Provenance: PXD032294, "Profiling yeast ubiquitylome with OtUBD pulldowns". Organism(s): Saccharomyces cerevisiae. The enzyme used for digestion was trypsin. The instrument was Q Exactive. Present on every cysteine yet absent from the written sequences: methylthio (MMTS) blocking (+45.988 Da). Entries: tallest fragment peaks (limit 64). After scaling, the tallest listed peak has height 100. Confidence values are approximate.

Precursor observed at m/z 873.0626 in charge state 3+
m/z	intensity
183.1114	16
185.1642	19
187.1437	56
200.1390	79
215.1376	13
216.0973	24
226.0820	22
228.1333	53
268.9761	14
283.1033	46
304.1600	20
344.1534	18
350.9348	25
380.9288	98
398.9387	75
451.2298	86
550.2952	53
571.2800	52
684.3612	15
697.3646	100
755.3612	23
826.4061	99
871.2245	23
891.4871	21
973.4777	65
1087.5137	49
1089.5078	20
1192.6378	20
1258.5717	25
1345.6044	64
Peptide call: NLSQQISEENESGNNFEFVFER
Match confidence: 0.99
Close rivals: none
PTMs: none
Mass error: -2.6 ppm
Explained intensity: 62%
Bonds covered: 12 of 21
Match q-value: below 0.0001
Precursor neutral mass: 2616.166 Da
Order not shown by the fragments: N1-L2, S3-Q5, S7-E11, G13-N14, E21-R22
Fragment matches: 200.14: a2, 216.10: internal SQ, 228.13: b2, 304.16: y2, 344.15: internal SQQ, 451.23: y3, 550.30: y4, 571.28: b5, 684.36: b6, 697.36: y5, 826.41: y6, 973.48: y7, 1087.51: y8, 1258.57: y10, 1345.60: y11